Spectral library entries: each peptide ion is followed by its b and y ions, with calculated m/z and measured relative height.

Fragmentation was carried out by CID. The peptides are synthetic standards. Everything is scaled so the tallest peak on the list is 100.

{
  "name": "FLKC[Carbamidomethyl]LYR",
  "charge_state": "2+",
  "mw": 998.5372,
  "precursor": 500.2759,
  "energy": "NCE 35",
  "masses": [175.119, 261.160, 275.146, 306.152, 331.688, 338.182, 370.200, 389.255, 413.220, 426.742, 451.266, 549.285, 611.297, 662.369, 739.392, 825.433, 852.476],
  "heights": [3.7, 8.0, 0.3, 0.5, 0.1, 8.5, 90.8, 1.9, 0.7, 30.0, 18.9, 6.7, 100.0, 3.2, 75.6, 3.7, 3.9],
  "annotation": ["y1", "b2", "b4^2", "y4^2", "b5^2", "y2", "y5^2", "b3", "b6^2", "y6^2", "y3", "b4", "y4", "b5", "y5", "b6", "y6"]
}

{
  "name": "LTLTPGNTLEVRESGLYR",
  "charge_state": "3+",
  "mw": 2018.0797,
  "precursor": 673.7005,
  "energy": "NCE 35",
  "masses": [215.139, 226.137, 298.164, 328.223, 338.182, 362.685, 429.271, 440.735, 451.266, 490.270, 508.288, 526.324, 554.791, 583.345, 595.320, 611.333, 648.370, 661.857, 697.388, 718.878, 724.362, 747.389, 784.918, 795.915, 798.436, 841.460, 846.439, 880.464, 902.981, 911.520, 953.505, 979.532, 1040.562],
  "heights": [3.6, 0.1, 1.4, 0.4, 0.1, 0.1, 9.4, 0.2, 0.1, 2.3, 0.5, 0.4, 0.7, 0.1, 0.5, 0.5, 0.1, 7.8, 0.2, 0.4, 0.1, 4.1, 0.1, 100.0, 0.6, 0.1, 29.9, 0.2, 45.4, 0.3, 4.1, 0.1, 0.1],
  "annotation": ["b2", "y3^2", "y5^2", "b3", "y2", "y6^2", "b4", "y7^2", "y3", "y8^2", "y4", "b5", "y9^2", "b6", "y5", "y10^2", "b12^2", "y11^2", "b7", "y12^2", "y6", "y13^2", "b15^2", "y14^2", "b8", "b16^2", "y15^2", "y7", "y16^2", "b9", "y17^2", "y8", "b10"]
}

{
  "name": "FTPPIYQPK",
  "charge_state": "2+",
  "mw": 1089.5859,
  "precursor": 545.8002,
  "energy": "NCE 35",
  "masses": [244.166, 249.123, 268.147, 324.689, 346.176, 372.224, 373.216, 421.742, 443.229, 472.266, 535.287, 556.313, 648.372, 719.376, 745.424, 842.477, 847.435, 943.525, 944.488],
  "heights": [0.2, 2.9, 0.1, 0.1, 0.1, 0.1, 0.3, 100.0, 0.1, 0.4, 0.2, 0.1, 0.1, 0.1, 1.5, 9.2, 0.2, 0.1, 0.1],
  "annotation": ["y2", "b2", "y4^2", "y5^2", "b3", "y3", "y6^2", "y7^2", "b4", "y8^2", "y4", "b5", "y5", "b6", "y6", "y7", "b7", "y8", "b8"]
}

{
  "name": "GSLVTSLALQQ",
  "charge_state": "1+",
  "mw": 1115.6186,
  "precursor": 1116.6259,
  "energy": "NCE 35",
  "masses": [357.213, 388.219, 458.261, 459.256, 545.293, 572.340, 658.377, 659.372, 729.414, 760.420, 842.498, 859.488, 970.557, 972.572, 1059.604],
  "heights": [0.5, 2.6, 2.1, 8.8, 0.7, 5.7, 11.6, 13.0, 29.4, 48.8, 75.0, 17.6, 100.0, 9.1, 0.4],
  "annotation": ["b4", "y3", "b5", "y4", "b6", "y5", "b7", "y6", "b8", "y7", "b9", "y8", "b10", "y9", "y10"]
}

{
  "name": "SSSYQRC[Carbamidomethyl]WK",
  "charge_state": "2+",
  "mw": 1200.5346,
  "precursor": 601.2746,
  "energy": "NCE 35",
  "masses": [175.071, 262.103, 325.166, 333.192, 355.167, 389.195, 435.182, 470.727, 493.223, 514.243, 528.222, 553.225, 557.759, 649.324, 709.326, 777.382, 869.357, 940.446, 1027.478, 1055.436, 1114.510],
  "heights": [3.6, 1.6, 1.3, 12.4, 1.7, 8.5, 4.4, 27.6, 20.2, 100.0, 17.2, 11.5, 39.3, 25.1, 16.3, 42.8, 28.7, 16.9, 21.9, 58.4, 0.6],
  "annotation": ["b2", "b3", "y4^2", "y2", "b6^2", "y5^2", "b7^2", "y6^2", "y3", "y7^2", "b8^2", "b5", "y8^2", "y4", "b6", "y5", "b7", "y6", "y7", "b8", "y8"]
}

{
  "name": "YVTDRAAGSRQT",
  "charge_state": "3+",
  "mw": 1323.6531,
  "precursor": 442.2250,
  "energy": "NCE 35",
  "masses": [246.132, 248.124, 263.139, 274.643, 310.162, 318.161, 345.680, 353.680, 364.187, 389.198, 404.225, 417.709, 423.731, 461.225, 479.214, 481.244, 491.257, 531.768, 539.275, 548.279, 581.302, 603.305, 619.316, 635.315, 690.353, 706.352, 777.389, 834.410],
  "heights": [0.1, 0.1, 16.1, 0.3, 0.4, 0.1, 0.2, 0.9, 0.8, 3.0, 0.5, 0.3, 1.7, 0.1, 0.2, 2.9, 0.6, 100.0, 0.2, 4.5, 7.5, 0.7, 1.1, 0.2, 0.2, 0.4, 0.2, 0.1],
  "annotation": ["y4^2", "y2", "b2", "y5^2", "y6^2", "b5^2", "y7^2", "b6^2", "b3", "b7^2", "y3", "b8^2", "y8^2", "b9^2", "b4", "y9^2", "y4", "y10^2", "b10^2", "y5", "y11^2", "b11^2", "y6", "b5", "y7", "b6", "b7", "b8"]
}

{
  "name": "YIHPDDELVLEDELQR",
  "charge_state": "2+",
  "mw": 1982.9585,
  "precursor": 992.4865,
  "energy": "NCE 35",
  "masses": [303.178, 414.214, 416.262, 501.267, 511.266, 541.761, 545.304, 557.809, 622.330, 626.293, 660.331, 679.844, 720.338, 737.357, 741.320, 785.883, 789.374, 841.401, 854.413, 870.363, 902.458, 905.431, 910.955, 983.447, 1001.526, 1082.515, 1114.610, 1195.599, 1243.653, 1324.642, 1358.680, 1439.669, 1473.707, 1568.712, 1570.760, 1681.796, 1707.818, 1809.854],
  "heights": [0.4, 30.3, 2.5, 0.1, 0.3, 0.1, 13.2, 0.1, 0.1, 3.3, 8.6, 0.1, 0.1, 0.1, 5.9, 5.1, 9.2, 0.3, 74.0, 4.1, 20.8, 0.3, 2.4, 9.4, 9.0, 12.3, 7.2, 5.5, 12.0, 5.5, 10.3, 8.5, 9.4, 2.3, 100.0, 0.9, 1.7, 1.9],
  "annotation": ["y2", "b3", "y3", "y8^2", "b4", "b9^2", "y4", "y9^2", "y10^2", "b5", "y5", "y11^2", "b12^2", "y12^2", "b6", "y13^2", "y6", "b14^2", "y14^2", "b7", "y7", "b15^2", "y15^2", "b8", "y8", "b9", "y9", "b10", "y10", "b11", "y11", "b12", "y12", "b13", "y13", "b14", "y14", "b15"]
}

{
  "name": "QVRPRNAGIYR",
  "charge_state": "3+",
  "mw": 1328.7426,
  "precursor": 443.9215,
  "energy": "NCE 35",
  "masses": [175.119, 226.137, 228.134, 241.148, 290.166, 319.198, 338.182, 347.188, 376.220, 384.235, 411.738, 425.238, 440.249, 451.266, 473.764, 481.288, 496.791, 508.288, 551.815, 578.323, 579.325, 601.349, 637.389, 693.368, 751.432, 822.469, 879.491, 946.522, 992.575, 1102.623],
  "heights": [26.1, 3.4, 3.0, 2.1, 4.7, 21.7, 29.3, 6.2, 25.0, 15.1, 25.7, 21.3, 0.2, 11.0, 100.0, 5.2, 28.7, 37.3, 31.5, 68.9, 35.1, 6.9, 1.1, 20.9, 0.3, 0.3, 0.2, 0.3, 0.5, 0.2],
  "annotation": ["y1", "y3^2", "b2", "b4^2", "y5^2", "b5^2", "y2", "y6^2", "b6^2", "b3", "b7^2", "y7^2", "b8^2", "y3", "y8^2", "b4", "b9^2", "y4", "y9^2", "b10^2", "y5", "y10^2", "b5", "y6", "b6", "b7", "b8", "y8", "b9", "y9"]
}

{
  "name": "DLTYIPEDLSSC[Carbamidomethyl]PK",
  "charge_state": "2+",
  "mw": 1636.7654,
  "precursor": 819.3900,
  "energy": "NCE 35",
  "masses": [229.118, 244.166, 330.166, 404.196, 491.228, 493.229, 516.737, 573.279, 578.260, 606.313, 654.811, 691.344, 703.366, 705.334, 761.877, 806.371, 832.409, 935.414, 947.436, 1032.467, 1060.520, 1145.551, 1147.552, 1234.584, 1308.614, 1394.614, 1409.662],
  "heights": [0.1, 0.2, 1.7, 1.0, 0.8, 10.0, 1.5, 0.9, 8.3, 29.2, 1.0, 1.0, 0.3, 4.2, 0.1, 0.4, 0.1, 0.8, 0.3, 100.0, 1.4, 11.4, 1.2, 0.7, 2.6, 1.2, 0.4],
  "annotation": ["b2", "y2", "b3", "y3", "y4", "b4", "y9^2", "y10^2", "y5", "b5", "y11^2", "y6", "b6", "y12^2", "y13^2", "y7", "b7", "y8", "b8", "y9", "b9", "y10", "b10", "b11", "y11", "b12", "y12"]
}

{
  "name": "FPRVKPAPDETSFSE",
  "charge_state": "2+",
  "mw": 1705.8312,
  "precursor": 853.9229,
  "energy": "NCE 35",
  "masses": [245.128, 382.161, 401.230, 447.271, 469.193, 500.298, 504.785, 569.306, 570.241, 604.278, 619.830, 628.393, 663.346, 699.283, 725.446, 731.862, 736.880, 780.389, 780.396, 796.483, 814.310, 893.536, 911.363, 982.400, 1008.562, 1079.453, 1137.605, 1207.548, 1238.653, 1306.616, 1325.685, 1462.717, 1472.753, 1559.770, 1559.785],
  "heights": [0.6, 3.6, 11.3, 2.9, 1.7, 11.4, 5.5, 4.6, 7.1, 2.0, 15.2, 100.0, 29.0, 10.4, 2.3, 10.0, 48.3, 72.0, 72.0, 75.9, 1.2, 9.9, 46.3, 5.4, 57.7, 72.7, 24.9, 9.2, 6.3, 6.5, 5.6, 1.7, 3.0, 0.5, 0.5],
  "annotation": ["b2", "y3", "b3", "b8^2", "y4", "b4", "b9^2", "b10^2", "y5", "y11^2", "b11^2", "b5", "b12^2", "y6", "b6", "y13^2", "b13^2", "y14^2", "b14^2", "b7", "y7", "b8", "y8", "y9", "b9", "y10", "b10", "y11", "b11", "y12", "b12", "y13", "b13", "y14", "b14"]
}